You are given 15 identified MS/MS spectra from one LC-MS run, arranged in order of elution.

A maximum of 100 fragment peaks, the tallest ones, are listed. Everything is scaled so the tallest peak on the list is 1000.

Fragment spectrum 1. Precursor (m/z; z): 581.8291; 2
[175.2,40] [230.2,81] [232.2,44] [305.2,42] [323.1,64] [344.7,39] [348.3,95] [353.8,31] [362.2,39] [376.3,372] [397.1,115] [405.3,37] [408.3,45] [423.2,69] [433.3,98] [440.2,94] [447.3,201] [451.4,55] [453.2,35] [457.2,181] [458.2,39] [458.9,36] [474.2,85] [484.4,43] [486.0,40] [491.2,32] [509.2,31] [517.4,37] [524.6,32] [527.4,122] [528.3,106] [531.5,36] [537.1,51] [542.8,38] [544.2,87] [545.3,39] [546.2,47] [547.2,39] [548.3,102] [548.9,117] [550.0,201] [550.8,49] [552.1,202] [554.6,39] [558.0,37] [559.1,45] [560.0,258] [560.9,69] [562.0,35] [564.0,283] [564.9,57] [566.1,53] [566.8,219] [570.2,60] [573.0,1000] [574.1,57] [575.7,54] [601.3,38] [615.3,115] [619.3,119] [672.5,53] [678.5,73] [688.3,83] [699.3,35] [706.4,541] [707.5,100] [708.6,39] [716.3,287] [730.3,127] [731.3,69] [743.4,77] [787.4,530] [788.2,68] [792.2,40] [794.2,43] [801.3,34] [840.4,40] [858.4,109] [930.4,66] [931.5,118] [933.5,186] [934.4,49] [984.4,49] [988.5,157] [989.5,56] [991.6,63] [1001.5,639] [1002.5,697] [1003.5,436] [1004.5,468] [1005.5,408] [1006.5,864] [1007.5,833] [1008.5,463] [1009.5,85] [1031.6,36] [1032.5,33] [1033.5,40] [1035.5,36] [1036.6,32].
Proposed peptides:
* [TMTpro]-AATASPGAGR - 0.99
Fragment annotation: prec-H2O 2+ (573.0), b5 (706.4), y9 (787.4), b1 (376.3), y8 (716.3), b2 (447.3), y5 (457.2), b9 (988.5), b4 (619.3), b8 (931.5), y7 (615.3), b3 (548.3), b5 M+1 (707.5), a1 (348.3), y5-NH3 (440.2), y6 (544.2), b5-H2O (688.3), y9 M+1 (788.2), b9 M+1 (989.5), y2 (232.2), y1 (175.2), y6 M+1 (545.3), y5 M+1 (458.2), b4-H2O (601.3)

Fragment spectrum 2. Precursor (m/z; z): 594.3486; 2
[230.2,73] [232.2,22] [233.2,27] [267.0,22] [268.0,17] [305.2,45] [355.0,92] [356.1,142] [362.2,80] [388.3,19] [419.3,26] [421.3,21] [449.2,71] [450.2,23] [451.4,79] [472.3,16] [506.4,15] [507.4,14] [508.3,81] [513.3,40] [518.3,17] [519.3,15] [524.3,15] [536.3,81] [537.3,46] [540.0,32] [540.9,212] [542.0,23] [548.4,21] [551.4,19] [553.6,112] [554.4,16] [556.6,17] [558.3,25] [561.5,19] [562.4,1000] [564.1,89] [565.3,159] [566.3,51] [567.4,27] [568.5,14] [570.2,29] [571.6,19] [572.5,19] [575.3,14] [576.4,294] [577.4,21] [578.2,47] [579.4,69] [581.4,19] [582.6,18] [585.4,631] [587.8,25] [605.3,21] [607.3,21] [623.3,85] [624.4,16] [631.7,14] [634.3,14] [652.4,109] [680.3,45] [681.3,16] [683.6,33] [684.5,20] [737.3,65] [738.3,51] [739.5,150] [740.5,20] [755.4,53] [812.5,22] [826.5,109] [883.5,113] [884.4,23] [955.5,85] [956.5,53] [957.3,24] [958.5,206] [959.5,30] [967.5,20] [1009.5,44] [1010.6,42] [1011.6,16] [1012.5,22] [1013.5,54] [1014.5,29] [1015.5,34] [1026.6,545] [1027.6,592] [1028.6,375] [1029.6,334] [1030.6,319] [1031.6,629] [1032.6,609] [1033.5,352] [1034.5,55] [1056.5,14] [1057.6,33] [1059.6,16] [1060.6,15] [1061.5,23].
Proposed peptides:
* [TMTpro]-GSSSGGK[TMTpro] - 0.90
Fragment annotation: prec-H2O 2+ (585.4), y3 (565.3), y5 (739.5), y4 (652.4), y6 (826.5), b4 (623.3), b3 (536.3), a3 or y2 (508.3), b1 (362.2), y1 (451.4), b2 (449.2), b6 (737.3), y3 M+1 (566.3), b5 (680.3), b2 M+1 (450.2), y3-NH3 (548.4), a2 (421.3), b4-H2O (605.3), y5 M+1 (740.5), b5 M+1 (681.3), b4 M+1 (624.4)

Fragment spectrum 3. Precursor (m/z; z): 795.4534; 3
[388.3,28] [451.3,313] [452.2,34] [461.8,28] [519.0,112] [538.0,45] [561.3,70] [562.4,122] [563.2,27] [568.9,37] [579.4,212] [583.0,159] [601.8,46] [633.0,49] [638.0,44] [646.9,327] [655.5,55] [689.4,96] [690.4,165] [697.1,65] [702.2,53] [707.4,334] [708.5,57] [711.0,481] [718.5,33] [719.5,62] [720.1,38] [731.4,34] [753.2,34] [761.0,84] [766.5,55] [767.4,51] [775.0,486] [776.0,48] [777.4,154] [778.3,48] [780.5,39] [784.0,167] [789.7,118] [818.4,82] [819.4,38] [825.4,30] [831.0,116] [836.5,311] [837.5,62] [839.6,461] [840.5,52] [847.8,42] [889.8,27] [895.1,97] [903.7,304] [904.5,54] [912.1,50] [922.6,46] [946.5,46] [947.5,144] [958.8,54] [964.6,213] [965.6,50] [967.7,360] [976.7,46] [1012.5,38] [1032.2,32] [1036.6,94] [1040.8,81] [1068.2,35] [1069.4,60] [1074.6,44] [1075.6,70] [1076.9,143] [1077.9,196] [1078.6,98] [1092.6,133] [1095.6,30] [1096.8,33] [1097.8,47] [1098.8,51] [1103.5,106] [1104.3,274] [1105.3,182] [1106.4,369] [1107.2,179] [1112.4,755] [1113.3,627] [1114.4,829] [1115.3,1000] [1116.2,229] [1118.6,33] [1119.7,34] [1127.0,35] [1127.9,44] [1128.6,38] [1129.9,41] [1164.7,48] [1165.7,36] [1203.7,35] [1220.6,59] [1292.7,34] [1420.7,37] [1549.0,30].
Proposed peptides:
* [TMTpro]-GK[TMTpro]QNQQQQEQQK[TMTpro] - 0.99
Fragment annotation: b8 2+ (775.0), b7 2+ (711.0), b9 2+ (839.6), b11 2+ (967.7), y3 (707.4), b6 2+ (646.9), y1 (451.3), y4 (836.5), b10 2+ (903.7), y5 (964.6), y2 (579.4), y3-NH3 (690.4), b5 2+ (583.0), y5-NH3 (947.5), y6 (1092.6), y2-NH3 (562.4), prec-H2O 3+ (789.7), b4 2+ (519.0), y3-H2O (689.4), b4 (1036.6), y4-H2O (818.4), y6-NH3 (1075.6), y4 M+1 (837.5), y7 (1220.6), y3 M+1 (708.5), y5 M+1 (965.6), b5 (1164.7), b3 (922.6), y6-H2O (1074.6), b5 M+1 (1165.7), y7-NH3 (1203.7), y1 M+1 (452.2), b6 (1292.7), b8 (1549.0), b3 2+ (461.8), y2-NH3 M+1 (563.2)

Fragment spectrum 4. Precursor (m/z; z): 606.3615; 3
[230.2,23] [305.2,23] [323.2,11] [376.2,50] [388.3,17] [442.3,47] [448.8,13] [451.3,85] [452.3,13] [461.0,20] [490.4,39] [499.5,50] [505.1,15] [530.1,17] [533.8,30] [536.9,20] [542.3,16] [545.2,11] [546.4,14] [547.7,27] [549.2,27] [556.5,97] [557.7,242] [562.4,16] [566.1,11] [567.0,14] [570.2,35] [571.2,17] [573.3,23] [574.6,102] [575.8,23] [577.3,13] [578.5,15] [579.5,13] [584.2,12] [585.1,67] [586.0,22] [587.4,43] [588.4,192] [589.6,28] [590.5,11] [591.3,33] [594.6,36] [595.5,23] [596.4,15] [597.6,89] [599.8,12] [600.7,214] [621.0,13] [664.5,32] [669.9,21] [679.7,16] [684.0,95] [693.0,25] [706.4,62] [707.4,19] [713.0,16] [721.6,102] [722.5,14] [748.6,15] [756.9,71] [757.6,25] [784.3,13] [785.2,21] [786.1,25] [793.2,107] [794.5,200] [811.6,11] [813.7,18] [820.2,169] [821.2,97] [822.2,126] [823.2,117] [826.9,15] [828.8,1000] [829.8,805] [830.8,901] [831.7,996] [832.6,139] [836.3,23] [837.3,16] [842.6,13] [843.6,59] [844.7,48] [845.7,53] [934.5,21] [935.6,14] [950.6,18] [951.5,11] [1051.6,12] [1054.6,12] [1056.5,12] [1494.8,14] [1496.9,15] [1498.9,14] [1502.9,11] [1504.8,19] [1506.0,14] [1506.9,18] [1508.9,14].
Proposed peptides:
* [TMTpro]-ANSENNK[TMTpro]K[TMTpro] - 0.90
Fragment annotation: prec-H2O 3+ (600.7), b5 (820.2), y7 2+ (721.6), b5 M+1 (821.2), y4 2+ (556.5), b7 2+ (684.0), y1 (451.3), b4 (706.4), b1 (376.2), y3 2+ (499.5), y2 2+ (442.3), b2 (490.4), y6 2+ (664.5), a3 (549.2), b6 (934.5), b4 M+1 (707.4), b6 M+1 (935.6), y1 M+1 (452.3)

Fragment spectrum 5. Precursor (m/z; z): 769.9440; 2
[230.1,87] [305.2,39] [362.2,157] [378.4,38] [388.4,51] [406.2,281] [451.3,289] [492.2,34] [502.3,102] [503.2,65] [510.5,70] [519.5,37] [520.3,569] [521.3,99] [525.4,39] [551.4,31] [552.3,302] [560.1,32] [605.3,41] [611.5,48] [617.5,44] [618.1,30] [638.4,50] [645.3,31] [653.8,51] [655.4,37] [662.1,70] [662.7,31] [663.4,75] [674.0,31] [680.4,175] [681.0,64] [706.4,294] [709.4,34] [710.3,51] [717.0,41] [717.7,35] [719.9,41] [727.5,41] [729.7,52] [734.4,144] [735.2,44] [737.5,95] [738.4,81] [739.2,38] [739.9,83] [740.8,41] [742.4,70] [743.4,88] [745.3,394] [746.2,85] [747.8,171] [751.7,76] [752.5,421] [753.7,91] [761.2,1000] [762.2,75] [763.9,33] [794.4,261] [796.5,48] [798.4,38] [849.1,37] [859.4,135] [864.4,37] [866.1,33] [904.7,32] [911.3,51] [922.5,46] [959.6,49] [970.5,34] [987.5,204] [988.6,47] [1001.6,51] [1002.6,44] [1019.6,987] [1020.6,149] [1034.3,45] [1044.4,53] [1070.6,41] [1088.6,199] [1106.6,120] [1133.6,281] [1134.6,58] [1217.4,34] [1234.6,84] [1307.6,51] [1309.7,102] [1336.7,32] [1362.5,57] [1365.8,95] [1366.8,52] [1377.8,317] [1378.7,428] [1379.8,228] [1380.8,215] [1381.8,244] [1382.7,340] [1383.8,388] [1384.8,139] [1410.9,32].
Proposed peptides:
* [TMTpro]-TNPQNQTK[TMTpro] - 0.99
Fragment annotation: prec-H2O 2+ (761.2), y6 (1019.6), b2 (520.3), b4 (745.3), y2 (552.3), y1 (451.3), b1 (406.2), y7 (1133.6), y4 (794.4), b6 (987.5), b7 (1088.6), y3 (680.4), y6 M+1 (1020.6), b5 (859.4), b2-H2O (502.3), b2 M+1 (521.3), b4 M+1 (746.2), y3-NH3 (663.4), y7 M+1 (1134.6), y6-H2O (1001.6), b6 M+1 (988.6), y5 (922.5), b4-H2O (727.5), b7-H2O (1070.6), a1 (378.4), b6-NH3 (970.5)

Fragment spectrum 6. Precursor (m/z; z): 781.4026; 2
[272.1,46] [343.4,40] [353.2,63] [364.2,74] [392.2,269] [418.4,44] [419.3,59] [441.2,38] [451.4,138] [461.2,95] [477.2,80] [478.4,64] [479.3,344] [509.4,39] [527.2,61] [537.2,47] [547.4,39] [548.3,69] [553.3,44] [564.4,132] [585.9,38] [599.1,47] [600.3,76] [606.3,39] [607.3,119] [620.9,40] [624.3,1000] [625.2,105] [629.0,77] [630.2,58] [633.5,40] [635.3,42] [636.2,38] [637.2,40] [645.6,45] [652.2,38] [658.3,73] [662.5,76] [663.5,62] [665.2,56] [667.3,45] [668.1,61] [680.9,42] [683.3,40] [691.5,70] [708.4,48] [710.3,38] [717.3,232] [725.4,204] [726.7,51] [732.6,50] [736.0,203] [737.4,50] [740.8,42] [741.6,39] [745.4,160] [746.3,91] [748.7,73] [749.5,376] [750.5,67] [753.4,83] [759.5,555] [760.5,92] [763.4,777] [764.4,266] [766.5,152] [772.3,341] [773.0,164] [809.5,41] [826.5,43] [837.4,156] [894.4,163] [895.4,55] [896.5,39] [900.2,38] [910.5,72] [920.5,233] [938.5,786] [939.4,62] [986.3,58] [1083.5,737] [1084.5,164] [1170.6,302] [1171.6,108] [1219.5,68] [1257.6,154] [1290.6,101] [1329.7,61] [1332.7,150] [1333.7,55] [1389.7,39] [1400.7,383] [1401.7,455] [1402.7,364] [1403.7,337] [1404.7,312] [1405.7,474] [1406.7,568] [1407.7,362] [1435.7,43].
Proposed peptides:
* [TMTpro]-SSPC[Carbamidomethyl]TTPPSAPR - 0.99
Fragment annotation: y6 (624.3), b6 (938.5), y10 (1083.5), b2 (479.3), prec-H2O 2+ (772.3), y11 (1170.6), b1 (392.2), b6-H2O (920.5), y7 (725.4), y10 M+1 (1084.5), b5 (837.4), a2 (451.4), y6-NH3 (607.3), y11 M+1 (1171.6), y6 M+1 (625.2), b10 (1290.6), b2-H2O (461.2), a1 (364.2), a6 (910.5), a3 (548.3), b9 (1219.5), b6 M+1 (939.4), y5 (527.2), y2 (272.1), y8 (826.5), y6-H2O (606.3), y11 2+ (585.9)

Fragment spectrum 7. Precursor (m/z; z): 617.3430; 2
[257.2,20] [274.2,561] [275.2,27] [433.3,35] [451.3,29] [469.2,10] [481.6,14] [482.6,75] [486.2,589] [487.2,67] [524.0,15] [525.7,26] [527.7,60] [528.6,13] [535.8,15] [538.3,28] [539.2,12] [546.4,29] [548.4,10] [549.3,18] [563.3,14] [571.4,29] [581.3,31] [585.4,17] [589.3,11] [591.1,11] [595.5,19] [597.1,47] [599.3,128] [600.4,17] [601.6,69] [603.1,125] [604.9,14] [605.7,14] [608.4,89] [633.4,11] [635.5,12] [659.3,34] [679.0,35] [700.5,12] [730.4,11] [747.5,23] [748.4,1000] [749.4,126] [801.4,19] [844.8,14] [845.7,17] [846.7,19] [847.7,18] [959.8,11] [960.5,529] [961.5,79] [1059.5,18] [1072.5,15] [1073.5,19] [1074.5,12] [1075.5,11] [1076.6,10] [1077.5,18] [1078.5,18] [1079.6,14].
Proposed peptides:
* [TMTpro]-QISDPDVR - 0.99
Fragment annotation: b4 (748.4), y4 (486.2), y2 (274.2), b6 (960.5), b4 M+1 (749.4), prec-H2O 2+ (608.4), b6 M+1 (961.5), y4 M+1 (487.2), b1 (433.3), b2 (546.4)

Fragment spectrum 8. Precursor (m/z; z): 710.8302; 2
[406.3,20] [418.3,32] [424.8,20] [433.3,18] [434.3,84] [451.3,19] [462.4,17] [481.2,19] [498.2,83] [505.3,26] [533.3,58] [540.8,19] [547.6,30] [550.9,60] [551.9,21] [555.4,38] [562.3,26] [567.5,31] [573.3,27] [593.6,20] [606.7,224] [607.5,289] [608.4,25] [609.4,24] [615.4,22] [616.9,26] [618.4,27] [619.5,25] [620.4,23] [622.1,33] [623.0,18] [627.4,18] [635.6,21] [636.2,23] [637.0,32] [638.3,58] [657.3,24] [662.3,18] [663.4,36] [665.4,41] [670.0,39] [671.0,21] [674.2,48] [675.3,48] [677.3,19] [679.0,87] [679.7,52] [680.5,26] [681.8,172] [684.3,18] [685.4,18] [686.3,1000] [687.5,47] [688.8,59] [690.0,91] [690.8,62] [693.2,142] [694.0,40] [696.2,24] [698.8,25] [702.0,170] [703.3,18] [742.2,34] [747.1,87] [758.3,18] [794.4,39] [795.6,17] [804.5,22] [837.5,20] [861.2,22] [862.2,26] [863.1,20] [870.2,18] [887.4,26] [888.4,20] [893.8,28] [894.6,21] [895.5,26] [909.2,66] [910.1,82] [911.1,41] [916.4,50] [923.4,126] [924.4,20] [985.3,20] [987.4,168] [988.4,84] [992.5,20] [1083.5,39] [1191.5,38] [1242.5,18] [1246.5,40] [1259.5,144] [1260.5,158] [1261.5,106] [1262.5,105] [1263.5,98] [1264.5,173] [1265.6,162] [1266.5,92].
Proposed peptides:
* [TMTpro]-EAGTMEC[Carbamidomethyl]YR - 0.90
Fragment annotation: prec-H2O 2+ (702.0), y8 (987.4), b6 (923.4), b1 (434.3), y8 M+1 (988.4), y3 (498.2), y7 (916.4), b8 (1246.5), b7 (1083.5), b5 (794.4), b4 (663.4), b2 (505.3), b3 (562.3), a1 (406.3), b6 M+1 (924.4), b5 M+1 (795.6)

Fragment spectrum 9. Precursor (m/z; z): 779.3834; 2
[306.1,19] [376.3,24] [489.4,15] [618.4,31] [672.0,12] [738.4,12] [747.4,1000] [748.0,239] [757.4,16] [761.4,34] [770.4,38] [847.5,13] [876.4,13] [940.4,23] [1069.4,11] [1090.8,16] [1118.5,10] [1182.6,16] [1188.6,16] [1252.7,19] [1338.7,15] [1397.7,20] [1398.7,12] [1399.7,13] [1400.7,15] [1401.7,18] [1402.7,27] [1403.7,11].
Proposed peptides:
* [TMTpro]-ALETQM[Oxidation]EEMR - 0.90
Fragment annotation: prec-H2O 2+ (770.4), b3 (618.4), b1 (376.3), y7 (940.4), b8 (1252.7), y2 (306.1), b2 (489.4), b5 (847.5)

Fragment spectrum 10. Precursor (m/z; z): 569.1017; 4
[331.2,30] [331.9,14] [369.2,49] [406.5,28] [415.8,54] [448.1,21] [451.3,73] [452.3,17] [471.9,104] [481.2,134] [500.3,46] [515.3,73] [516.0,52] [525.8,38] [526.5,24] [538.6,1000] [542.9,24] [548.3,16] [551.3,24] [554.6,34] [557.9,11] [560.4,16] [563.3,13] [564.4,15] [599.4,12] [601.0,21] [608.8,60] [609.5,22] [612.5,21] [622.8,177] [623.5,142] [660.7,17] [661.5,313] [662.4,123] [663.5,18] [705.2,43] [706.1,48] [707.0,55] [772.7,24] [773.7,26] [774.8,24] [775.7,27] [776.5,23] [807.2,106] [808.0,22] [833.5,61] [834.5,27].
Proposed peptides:
* [TMTpro]-LK[TMTpro]AEGHPVGDPLK[TMTpro] - 0.99
Fragment annotation: b10 3+ (538.6), y3 (661.5), b6 2+ (622.8), b8 3+ (481.2), y3 M+1 (662.4), b10 2+ (807.2), y7 2+ (515.3), y1 (451.3), y9 2+ (612.5), y1 M+1 (452.3)

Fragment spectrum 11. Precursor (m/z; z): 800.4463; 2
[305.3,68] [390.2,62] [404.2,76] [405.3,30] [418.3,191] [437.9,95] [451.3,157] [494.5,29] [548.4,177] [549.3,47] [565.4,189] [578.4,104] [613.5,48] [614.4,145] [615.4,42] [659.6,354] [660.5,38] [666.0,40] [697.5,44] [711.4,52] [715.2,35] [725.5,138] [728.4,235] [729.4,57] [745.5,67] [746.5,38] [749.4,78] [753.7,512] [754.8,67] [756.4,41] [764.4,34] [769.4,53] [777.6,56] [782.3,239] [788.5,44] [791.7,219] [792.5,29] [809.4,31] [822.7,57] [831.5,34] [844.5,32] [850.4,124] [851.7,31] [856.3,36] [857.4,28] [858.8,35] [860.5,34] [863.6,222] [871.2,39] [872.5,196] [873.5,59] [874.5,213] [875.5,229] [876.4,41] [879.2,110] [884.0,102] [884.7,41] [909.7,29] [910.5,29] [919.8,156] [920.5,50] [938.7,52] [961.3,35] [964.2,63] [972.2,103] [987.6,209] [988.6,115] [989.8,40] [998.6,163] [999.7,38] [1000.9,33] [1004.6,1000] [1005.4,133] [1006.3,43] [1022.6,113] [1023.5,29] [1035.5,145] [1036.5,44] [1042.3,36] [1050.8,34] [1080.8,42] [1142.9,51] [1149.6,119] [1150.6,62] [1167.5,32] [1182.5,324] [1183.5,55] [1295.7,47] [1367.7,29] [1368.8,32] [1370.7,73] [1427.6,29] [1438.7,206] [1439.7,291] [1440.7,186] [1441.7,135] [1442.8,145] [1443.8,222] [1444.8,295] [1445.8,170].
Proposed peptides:
* [TMTpro]-LC[Carbamidomethyl]FFYNK[TMTpro] - 0.99
Fragment annotation: y5-H2O (1004.6), y6 (1182.5), y3 (728.4), y4 (875.5), prec-H2O 2+ (791.7), b4 (872.5), b1 (418.3), y2 (565.4), y2-NH3 (548.4), y1 (451.3), b5 (1035.5), b3 (725.5), y5-H2O M+1 (1005.4), b6 (1149.6), y5 (1022.6), b2 (578.4), a1 (390.2), b6 M+1 (1150.6), b4 M+1 (873.5), y3 M+1 (729.4), y6 M+1 (1183.5), y3-NH3 (711.4), y2-NH3 M+1 (549.3), a3 (697.5), b5 M+1 (1036.5), y4 M+1 (876.4), a4 (844.5), y5 M+1 (1023.5)

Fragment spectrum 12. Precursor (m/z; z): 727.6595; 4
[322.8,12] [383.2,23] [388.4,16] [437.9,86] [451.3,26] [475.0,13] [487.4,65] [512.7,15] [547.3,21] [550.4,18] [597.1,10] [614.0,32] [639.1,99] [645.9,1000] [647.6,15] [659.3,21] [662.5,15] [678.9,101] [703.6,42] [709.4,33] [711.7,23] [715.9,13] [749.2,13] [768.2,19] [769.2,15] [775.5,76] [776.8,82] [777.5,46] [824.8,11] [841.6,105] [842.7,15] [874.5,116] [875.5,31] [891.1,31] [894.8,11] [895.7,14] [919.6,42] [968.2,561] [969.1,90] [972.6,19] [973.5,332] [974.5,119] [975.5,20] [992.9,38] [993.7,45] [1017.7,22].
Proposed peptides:
* [TMTpro]-IEPMVVPGVEFEPMLIPHHK[TMTpro] - 0.99
Fragment annotation: y14 3+ (645.9), y14 2+ (968.2), b6 (973.5), b6 M+1 (974.5), b5 (874.5), y11 2+ (841.6), y8 2+ (639.1), b5 2+ (437.9), y10 2+ (776.8), b4 (775.5), y13 2+ (919.6), y9 2+ (703.6), y12 2+ (891.1), b5 M+1 (875.5), y1 (451.3), y15 2+ (1017.7), b2 (547.3)

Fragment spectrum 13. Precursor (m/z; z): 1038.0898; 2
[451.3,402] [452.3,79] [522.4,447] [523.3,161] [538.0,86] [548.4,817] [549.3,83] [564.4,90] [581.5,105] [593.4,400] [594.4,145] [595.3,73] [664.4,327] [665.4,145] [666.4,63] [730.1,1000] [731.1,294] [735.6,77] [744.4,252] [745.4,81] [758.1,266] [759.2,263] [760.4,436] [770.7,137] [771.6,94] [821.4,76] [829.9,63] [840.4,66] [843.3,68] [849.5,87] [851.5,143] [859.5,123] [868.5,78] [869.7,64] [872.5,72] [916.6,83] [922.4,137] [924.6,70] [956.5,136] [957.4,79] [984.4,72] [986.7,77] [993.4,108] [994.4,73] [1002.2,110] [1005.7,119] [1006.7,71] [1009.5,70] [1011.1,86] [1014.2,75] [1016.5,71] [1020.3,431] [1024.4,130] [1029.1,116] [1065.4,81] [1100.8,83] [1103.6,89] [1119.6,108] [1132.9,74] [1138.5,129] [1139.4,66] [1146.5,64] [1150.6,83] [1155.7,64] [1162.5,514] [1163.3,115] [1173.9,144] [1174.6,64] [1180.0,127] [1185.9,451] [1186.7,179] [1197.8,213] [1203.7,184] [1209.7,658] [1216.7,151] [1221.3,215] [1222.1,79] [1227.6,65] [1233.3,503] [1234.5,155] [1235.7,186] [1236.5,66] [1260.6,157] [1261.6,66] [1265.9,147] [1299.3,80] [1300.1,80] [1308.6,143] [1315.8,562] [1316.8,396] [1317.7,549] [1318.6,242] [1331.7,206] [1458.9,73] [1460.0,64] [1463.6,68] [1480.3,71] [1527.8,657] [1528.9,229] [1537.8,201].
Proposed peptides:
* [TMTpro]-IYYPDFIVPDPK[TMTpro] - 0.99
Fragment annotation: y2 (548.4), b10 (1527.8), b8 (1315.8), y4 (760.4), y1 (451.3), b8 M+1 (1316.8), b3 (744.4), b10 M+1 (1528.9), y9 (1331.7), b7 (1216.7), b5 (956.5), y5 (859.5), prec-H2O 2+ (1029.1), y7 (1119.6), b2 (581.5), b6 (1103.6), y2 M+1 (549.3), b3 M+1 (745.4), y1 M+1 (452.3), b5 M+1 (957.4)

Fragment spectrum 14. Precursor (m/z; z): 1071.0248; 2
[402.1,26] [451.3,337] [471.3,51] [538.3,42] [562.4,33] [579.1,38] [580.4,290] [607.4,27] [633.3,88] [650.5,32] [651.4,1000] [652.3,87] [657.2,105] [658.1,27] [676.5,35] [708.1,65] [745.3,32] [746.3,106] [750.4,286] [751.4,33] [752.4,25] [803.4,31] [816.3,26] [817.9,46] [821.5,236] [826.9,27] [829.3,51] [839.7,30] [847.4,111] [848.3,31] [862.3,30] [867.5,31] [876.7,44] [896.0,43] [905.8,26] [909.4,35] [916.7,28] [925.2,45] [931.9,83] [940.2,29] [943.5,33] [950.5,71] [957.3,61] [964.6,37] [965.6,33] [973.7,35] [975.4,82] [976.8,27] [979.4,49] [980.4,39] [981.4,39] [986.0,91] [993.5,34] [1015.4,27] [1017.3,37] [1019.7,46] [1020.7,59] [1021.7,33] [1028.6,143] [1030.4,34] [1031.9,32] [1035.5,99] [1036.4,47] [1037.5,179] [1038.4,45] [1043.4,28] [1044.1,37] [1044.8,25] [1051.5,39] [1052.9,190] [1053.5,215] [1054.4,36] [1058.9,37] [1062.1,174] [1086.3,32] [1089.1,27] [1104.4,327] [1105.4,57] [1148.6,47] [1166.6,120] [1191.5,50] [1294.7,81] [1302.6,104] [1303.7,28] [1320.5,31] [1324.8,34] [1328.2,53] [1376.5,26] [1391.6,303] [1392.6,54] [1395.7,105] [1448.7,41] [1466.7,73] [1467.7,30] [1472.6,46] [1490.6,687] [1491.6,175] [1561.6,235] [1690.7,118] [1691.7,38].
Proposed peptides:
* [Acetyl]-MDLSWATQESEAVAEK[TMTpro] - 0.99
Fragment annotation: y3 (651.4), b13 (1490.6), y1 (451.3), b9 (1104.4), b12 (1391.6), y2 (580.4), y4 (750.4), y5 (821.5), b14 (1561.6), y7 (1037.5), b13 M+1 (1491.6), prec-H2O 2+ (1062.1), y8 (1166.6), b15 (1690.7), b7 (847.4), b6 (746.3), y10 (1395.7), b5-H2O (657.2), b11-H2O (1302.6), y3-H2O (633.3), y3 M+1 (652.3), b8 (975.4), y9 (1294.7), y11 (1466.7), y6 (950.5), b8-H2O (957.3), b9 M+1 (1105.4), b12 M+1 (1392.6), b4-H2O (471.3), b7-H2O (829.3), b10 (1191.5), y8-H2O (1148.6), b13-H2O (1472.6), y7 M+1 (1038.4), y11-H2O (1448.7), b15 M+1 (1691.7), y4 M+1 (751.4), y2-H2O (562.4), b11 (1320.5), b7 M+1 (848.3), y5-H2O (803.4), y11 M+1 (1467.7), y12 2+ (826.9), b5-H2O M+1 (658.1), b3 (402.1)

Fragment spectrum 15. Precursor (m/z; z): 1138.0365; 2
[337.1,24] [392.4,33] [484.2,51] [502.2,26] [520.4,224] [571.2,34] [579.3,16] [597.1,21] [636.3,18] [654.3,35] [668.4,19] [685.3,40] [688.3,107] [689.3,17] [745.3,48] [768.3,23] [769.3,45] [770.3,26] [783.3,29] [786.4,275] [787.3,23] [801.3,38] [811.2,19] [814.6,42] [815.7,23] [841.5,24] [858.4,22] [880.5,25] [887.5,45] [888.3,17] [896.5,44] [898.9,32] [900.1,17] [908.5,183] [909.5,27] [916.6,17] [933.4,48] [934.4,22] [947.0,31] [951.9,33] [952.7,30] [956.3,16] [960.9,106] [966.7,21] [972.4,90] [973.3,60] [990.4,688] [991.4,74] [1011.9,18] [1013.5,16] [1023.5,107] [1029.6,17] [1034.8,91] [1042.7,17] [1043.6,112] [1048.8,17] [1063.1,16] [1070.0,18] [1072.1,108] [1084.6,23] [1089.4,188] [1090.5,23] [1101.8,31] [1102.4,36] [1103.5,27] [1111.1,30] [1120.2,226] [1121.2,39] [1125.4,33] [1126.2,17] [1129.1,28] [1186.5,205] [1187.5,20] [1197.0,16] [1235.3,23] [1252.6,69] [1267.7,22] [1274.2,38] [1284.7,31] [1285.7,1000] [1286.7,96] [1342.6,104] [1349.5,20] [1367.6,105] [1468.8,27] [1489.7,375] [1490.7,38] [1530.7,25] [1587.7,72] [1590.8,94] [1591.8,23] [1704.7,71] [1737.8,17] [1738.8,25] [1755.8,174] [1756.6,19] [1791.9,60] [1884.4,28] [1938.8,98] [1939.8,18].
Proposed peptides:
* [TMTpro]-SQPAGYDYVGFTNSFFGN - 0.99
Fragment annotation: b9 (1285.7), y9 (990.4), b11 (1489.7), y7 (786.4), b2 (520.4), b8 (1186.5), y10 (1089.4), b6 (908.5), y16 (1755.8), b4 (688.3), b7 (1023.5), y12 (1367.6), b10 (1342.6), b15 (1938.8), b9 M+1 (1286.7), b12 (1590.8), y9-H2O (972.4), y9 M+1 (991.4), y14 (1587.7), b13 (1704.7), y11 (1252.6), b14 (1791.9), y4 (484.2), b5 (745.3), y8 (933.4), y7-NH3 (769.3), y6 (685.3), b11 M+1 (1490.7), y5 (571.2), prec-H2O 2+ (1129.1), b6 M+1 (909.5), y7-NH3 M+1 (770.3), y16-NH3 (1738.8), a6 (880.5), y13 (1530.7), y3 (337.1), y7 M+1 (787.3), y10 M+1 (1090.5), y7-H2O (768.3), b12 M+1 (1591.8), b9-H2O (1267.7), y8 M+1 (934.4), y12-H2O (1349.5), b8 M+1 (1187.5), y16 M+1 (1756.6), b15 M+1 (1939.8), b4 M+1 (689.3)

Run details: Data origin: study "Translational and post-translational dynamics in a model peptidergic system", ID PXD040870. Sample: Rattus norvegicus. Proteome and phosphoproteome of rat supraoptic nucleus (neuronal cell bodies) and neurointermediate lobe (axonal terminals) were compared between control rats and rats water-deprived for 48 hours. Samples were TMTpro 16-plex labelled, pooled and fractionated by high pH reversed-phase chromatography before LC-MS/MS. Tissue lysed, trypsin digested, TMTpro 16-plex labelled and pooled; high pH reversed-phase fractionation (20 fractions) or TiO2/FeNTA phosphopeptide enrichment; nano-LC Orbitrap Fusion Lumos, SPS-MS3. Sample details: strain: Sprague Dawley; material: supraoptic nucleus (neuronal cell bodies); group: treatments mixed within TMT plex: control and 48 h water deprivation; fraction: 13. Protease for the digest: trypsin. Acquisition: CID on Orbitrap Fusion Lumos. Low-resolution MS/MS; allow 0.5 m/z on fragment masses.